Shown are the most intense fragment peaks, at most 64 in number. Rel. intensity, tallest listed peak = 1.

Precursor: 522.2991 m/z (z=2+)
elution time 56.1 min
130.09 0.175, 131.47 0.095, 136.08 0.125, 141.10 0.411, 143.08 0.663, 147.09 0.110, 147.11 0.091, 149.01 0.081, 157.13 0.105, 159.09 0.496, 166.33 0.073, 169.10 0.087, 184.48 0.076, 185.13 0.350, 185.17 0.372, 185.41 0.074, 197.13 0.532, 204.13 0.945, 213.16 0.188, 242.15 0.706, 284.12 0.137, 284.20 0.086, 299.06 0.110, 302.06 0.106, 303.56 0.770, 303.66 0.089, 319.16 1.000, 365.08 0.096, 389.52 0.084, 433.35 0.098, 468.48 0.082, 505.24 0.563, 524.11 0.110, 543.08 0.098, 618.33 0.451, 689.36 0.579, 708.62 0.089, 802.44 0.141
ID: AAVLALWD(+57.02)K - 65%; AAVLALWDK(+57.02) - 5%
The fragments leave the site open.
Assignments for the first candidate: y2 at 319.16; b3 at 242.15; b2 at 143.08; y5 at 689.36; y3 at 505.24; imm. W at 159.09; y4 at 618.33; int(VL-CO) at 185.17; int(LA) at 185.13; int(VL) at 213.16; y1-NH3 at 130.09; y6 at 802.44; int(LA-CO) at 157.13; y1 at 147.11; int(AVL) at 284.20

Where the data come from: Species: Equus caballus. Sample details: material: dentin. Digestion was done with trypsin. Instrument used: Q Exactive HF.